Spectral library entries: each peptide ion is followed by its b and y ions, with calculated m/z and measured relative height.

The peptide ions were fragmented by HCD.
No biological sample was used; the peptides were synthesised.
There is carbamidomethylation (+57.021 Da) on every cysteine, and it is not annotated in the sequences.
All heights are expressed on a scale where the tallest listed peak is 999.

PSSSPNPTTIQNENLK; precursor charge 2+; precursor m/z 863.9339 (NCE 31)
147.113 130 y1
185.092 220 b2
260.197 80 y2
272.124 160 b3
359.156 320 b4
374.240 130 y3
456.209 60 b5
503.282 60 y4
570.252 280 b6
579.312 200 y10^2
617.325 180 y5
636.333 40 y11^2
667.305 30 b7
684.859 280 y12^2
745.384 320 y6
768.352 60 b8
858.468 220 y7
869.400 40 b9
959.516 190 y8
982.484 60 b10
1060.563 100 y9
1110.543 40 b11
1157.616 999 y10
1224.585 20 b12
1271.659 140 y11
1353.628 30 b13
1368.712 599 y12
1455.744 60 y13
1467.671 20 b14
1542.776 50 y14
1629.808 20 y15

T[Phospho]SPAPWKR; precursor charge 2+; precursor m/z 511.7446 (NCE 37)
175.119 220 y1
293.677 330 y4^2
303.214 40 y2
329.195 60 y5^2
377.722 370 y6^2
421.238 50 y7^2
489.293 70 y3
586.346 999 y4
657.383 779 y5
754.436 559 y6
841.468 300 y7

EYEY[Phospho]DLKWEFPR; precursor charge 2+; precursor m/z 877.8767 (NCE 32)
175.119 90 y1
272.172 340 y2
293.113 120 b2
419.240 430 y3
422.156 60 b3
488.274 30 y7^2
545.788 20 y8^2
548.283 370 y4
665.185 20 b4
667.302 180 y9^2
731.824 190 y10^2
734.362 999 y5
780.212 110 b5
813.355 180 y11^2
862.457 549 y6
893.296 30 b6
975.541 310 y7
1090.568 260 y8
1333.598 130 y9
1336.513 20 b9
1462.640 60 y10

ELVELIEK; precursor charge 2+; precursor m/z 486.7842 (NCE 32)
147.113 230 y1
243.134 420 b2
276.155 509 y2
342.202 280 b3
365.721 70 y6^2
389.239 420 y3
471.245 20 b4
502.324 609 y4
584.329 40 b5
631.366 999 y5
730.435 689 y6
843.519 50 y7

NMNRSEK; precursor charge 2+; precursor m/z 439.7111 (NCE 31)
147.113 390 y1
246.091 110 b2
276.155 30 y2
317.169 60 y5^2
360.134 10 b3
363.187 70 y3
366.658 20 b6^2
382.690 509 y6^2
516.235 80 b4
519.289 80 y4
603.267 80 b5
633.331 999 y5
732.309 430 b6
764.372 380 y6

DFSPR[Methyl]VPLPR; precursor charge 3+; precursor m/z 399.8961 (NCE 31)
175.119 60 y1
241.658 10 y4^2
263.103 50 b2
272.172 100 y2
376.250 10 y6^2
385.256 10 y3
424.777 410 y7^2
468.293 999 y8^2
482.309 200 y4
541.827 70 y9^2
581.377 80 y5